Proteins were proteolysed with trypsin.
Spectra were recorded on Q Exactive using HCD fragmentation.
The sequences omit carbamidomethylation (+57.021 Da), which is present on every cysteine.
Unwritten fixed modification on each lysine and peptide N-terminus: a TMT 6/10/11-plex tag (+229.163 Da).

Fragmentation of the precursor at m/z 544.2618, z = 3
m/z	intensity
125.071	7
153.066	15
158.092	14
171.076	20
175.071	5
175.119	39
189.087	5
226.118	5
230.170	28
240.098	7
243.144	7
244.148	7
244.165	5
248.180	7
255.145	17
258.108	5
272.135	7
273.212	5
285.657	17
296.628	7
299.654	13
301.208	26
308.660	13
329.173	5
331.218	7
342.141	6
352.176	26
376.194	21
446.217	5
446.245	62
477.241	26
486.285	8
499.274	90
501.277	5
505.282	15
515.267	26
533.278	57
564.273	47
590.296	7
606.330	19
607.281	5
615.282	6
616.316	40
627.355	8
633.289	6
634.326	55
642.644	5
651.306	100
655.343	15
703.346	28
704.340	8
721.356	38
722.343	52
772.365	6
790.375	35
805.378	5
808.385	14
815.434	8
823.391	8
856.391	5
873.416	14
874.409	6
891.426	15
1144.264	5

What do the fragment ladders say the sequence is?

A neutral mass of 1629.764 Da follows from the precursor at m/z 544.2618 with charge 3+.

Reading the y ions from the C-terminus, with water plus a proton (19.018) as the start:
y1 175.119: +156.101 = R
y3 376.194: +201.075 = a gap (could be N + S, in either order)
y4 477.241: +101.047 = T
y5 564.273: +87.032 = S
y6 651.306: +87.033 = S
y7 722.343: +71.037 = A
y8 823.391: +101.048 = T
Whole peptide (MH+) minus the last y ion: 807.38 = residues not identified by this step

b series, read from the N-terminus, beginning at a proton (1.007):
b1 331.218: +330.211 = T with the terminal +229.16
b2 446.245: +115.027 = D
b3 533.278: +87.033 = S
b4 634.326: +101.048 = T
b5 721.356: +87.030 = S
b6 808.385: +87.029 = S

Result: TDSTSSTASST<gap 201.075>R, incomplete where a mass is shown.

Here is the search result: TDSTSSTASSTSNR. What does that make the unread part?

SN weighs 201.075, for the gap of 201.075.
Peptide mass: 1629.764 Da (calculated).

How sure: 99%
Ion assignments:
  158.092 y1-NH3
  171.076 internal ST-H2O
  175.071 internal SS
  175.119 y1
  189.087 internal ST
  230.170 whole tag
  272.135 y2-NH3
  331.218 b1
  376.194 y3
  446.245 b2
  477.241 y4
  505.282 a3
  515.267 b3-H2O
  533.278 b3
  564.273 y5
  606.330 a4
  616.316 b4-H2O
  633.289 y6-H2O
  634.326 b4
  651.306 y6
  703.346 b5-H2O
  721.356 b5
  722.343 y7
  790.375 b6-H2O
  805.378 y8-H2O
  808.385 b6
  823.391 y8
  891.426 b7-H2O